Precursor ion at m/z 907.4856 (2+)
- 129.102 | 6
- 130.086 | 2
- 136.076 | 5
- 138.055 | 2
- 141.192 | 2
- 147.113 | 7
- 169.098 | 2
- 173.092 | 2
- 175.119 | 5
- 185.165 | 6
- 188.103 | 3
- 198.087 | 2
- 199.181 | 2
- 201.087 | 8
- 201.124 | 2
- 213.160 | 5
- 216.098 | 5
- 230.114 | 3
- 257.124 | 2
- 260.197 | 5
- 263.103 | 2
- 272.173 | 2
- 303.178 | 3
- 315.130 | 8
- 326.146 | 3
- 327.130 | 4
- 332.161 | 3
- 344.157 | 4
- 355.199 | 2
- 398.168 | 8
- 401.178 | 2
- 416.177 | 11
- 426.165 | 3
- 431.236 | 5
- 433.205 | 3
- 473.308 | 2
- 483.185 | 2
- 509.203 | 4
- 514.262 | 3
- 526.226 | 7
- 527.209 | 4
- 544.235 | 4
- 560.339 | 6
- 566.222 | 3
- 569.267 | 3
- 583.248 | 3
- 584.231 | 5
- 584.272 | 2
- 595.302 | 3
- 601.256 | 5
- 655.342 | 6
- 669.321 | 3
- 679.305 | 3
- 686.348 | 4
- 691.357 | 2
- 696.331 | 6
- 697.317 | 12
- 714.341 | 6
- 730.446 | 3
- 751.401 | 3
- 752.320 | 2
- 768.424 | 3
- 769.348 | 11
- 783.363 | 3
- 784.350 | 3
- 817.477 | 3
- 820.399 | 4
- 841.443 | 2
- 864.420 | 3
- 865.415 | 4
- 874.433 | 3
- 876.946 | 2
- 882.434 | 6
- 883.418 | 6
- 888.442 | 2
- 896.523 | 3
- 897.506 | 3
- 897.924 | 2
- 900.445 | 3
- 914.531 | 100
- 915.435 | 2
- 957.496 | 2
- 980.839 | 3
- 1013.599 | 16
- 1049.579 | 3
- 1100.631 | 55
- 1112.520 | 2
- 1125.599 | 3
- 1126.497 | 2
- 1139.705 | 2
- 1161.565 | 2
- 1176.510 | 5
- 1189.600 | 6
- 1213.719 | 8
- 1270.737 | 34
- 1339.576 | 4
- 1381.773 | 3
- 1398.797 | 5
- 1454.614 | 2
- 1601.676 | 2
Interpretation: AENTQGISVPSGLSNVIK - 0.99
Modifications: none; Elemental formula: C77H132N22O28; Precursor mass error: -0.8 ppm; Explained intensity: 72%; Backbone bonds with an ion: 14 of 17; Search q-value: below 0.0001; Measured neutral mass: 1812.957 Da
Assigned peaks: y9 at 914.531, y11 at 1100.631, y13 at 1270.737, y10 at 1013.599, b7-NH3 at 697.317, b4 at 416.177, b4-H2O at 398.168, b2 at 201.087, y12 at 1213.719, b3 at 315.130, y1 at 147.113, b5-H2O at 526.226, y1-H2O at 129.102, b7 at 714.341, b9-H2O at 882.434, b9-NH3 at 883.418, b7-H2O at 696.331, y5 at 560.339, VI-CO internal at 185.165, NT internal at 216.098, b6 at 601.256, VI internal at 213.160, y2 at 260.197, y14 at 1398.797, b6-NH3 at 584.231, b5 at 544.235, NTQ internal at 344.157, b5-NH3 at 527.209, a7 at 686.348, y9-H2O at 896.523, b8-H2O at 783.363, b9 at 900.445, y9-NH3 at 897.506, y14-NH3 at 1381.773, TQ internal at 230.114, NTQ-H2O internal at 326.146, NT-CO internal at 188.103, b6-H2O at 583.248, y8 at 817.477, b8-NH3 at 784.350, y7 at 730.446, a2 at 173.092, y4 at 473.308, NT-H2O internal at 198.087, y1-NH3 at 130.086, IS internal at 201.124, PSGL internal at 355.199, NTQG internal at 401.178

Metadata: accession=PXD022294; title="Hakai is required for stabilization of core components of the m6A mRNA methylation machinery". The sample analysed here came from Drosophila melanogaster. Sample conditions: strain: S2R+; material: cells; genotype: control knockdown (lacZ dsRNA). The proteins were cleaved with trypsin. Acquired on Q Exactive Plus with HCD.